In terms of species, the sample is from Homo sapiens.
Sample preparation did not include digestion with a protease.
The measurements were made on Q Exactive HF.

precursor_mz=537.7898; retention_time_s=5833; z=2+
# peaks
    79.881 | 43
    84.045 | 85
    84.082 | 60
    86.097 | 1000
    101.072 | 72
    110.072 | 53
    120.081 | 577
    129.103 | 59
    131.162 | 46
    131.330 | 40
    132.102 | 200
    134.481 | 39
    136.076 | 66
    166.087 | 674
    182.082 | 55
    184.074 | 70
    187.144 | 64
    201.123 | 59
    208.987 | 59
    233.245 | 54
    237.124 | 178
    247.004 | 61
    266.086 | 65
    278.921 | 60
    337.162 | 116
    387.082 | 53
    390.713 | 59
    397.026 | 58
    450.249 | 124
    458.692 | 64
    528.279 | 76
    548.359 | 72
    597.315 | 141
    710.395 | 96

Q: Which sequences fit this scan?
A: AQHLFLQAF
Est. probability: 99%

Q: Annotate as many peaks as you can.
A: immonium Q-17 (84.045); immonium L/I (86.097); immonium Q (101.072); immonium H (110.072); immonium F (120.081); y1 (166.087); y2 (237.124); b3 (337.162); b4 (450.249); b5 (597.315); b6 (710.395)

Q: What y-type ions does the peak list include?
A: y1 and y2.

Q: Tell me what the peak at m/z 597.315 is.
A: It is b5 at m/z 597.315: the first 5 residues (AQHLF), charge 1+.